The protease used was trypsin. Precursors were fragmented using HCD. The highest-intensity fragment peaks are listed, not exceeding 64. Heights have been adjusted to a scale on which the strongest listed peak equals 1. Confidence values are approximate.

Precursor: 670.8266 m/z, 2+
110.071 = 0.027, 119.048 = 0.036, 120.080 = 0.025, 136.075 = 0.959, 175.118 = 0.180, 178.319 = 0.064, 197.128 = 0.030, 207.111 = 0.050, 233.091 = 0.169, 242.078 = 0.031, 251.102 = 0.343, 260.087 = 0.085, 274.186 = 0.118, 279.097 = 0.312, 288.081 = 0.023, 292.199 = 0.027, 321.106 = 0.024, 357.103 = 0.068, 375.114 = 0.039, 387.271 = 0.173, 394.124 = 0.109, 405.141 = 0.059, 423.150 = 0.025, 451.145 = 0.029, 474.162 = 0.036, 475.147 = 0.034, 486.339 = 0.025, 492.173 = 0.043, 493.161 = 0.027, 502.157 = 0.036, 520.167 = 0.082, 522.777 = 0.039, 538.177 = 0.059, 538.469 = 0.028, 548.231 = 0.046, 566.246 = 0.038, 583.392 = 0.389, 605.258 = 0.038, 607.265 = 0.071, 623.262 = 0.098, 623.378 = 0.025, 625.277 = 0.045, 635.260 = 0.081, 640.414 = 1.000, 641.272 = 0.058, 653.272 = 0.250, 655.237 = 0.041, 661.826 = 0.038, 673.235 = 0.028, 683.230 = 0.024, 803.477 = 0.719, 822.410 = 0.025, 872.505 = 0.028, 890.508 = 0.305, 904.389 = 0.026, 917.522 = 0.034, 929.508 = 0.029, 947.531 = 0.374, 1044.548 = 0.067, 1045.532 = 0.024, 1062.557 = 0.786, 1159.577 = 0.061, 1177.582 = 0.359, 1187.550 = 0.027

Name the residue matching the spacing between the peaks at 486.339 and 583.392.
Observed 97.053, residue mass 97.053, matched to proline (P).

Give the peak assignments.
y1+ +R 175.118, y2+ +V 274.186, y3+ +L 387.271, y4+ +V 486.339, y5+ +P 583.392, y6+ +G 640.414, y7+ +Y 803.477, y8+ +S 890.508, y9+ +G 947.531, y10+ +D 1062.557, y11+ +D 1177.582, b2+ +YD 279.097, b3+ +D 394.124, b4+ +G 451.145, b5+ +S 538.177, y8-H2O+ 872.505, y10-H2O+ 1044.548, y10-NH3+ 1045.532, y10-H2O++ 522.777, y11-H2O+ 1159.577, b5-H2O+ 520.167, b6-H2O+ 683.230, a2+ 251.102, a4+ 423.150, prec-H2O++ 661.826, internal PV 197.128, internal DGS-H2O 242.078, internal DGS 260.087, internal DDG 288.081, internal DDGS 375.114, Y immonium 136.075

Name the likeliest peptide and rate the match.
{"YDDGSYGPVLVR": "99%"}

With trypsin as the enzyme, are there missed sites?
There are none.

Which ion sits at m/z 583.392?
Ion: y5+. m/z: 583.392. Corresponds to the last 5 residues (PVLVR), charge 1+.

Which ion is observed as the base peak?
That peak, m/z 640.414, is y6+: the last 6 residues (GPVLVR), charge 1+.

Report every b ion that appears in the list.
b2, b3, b4 and b5.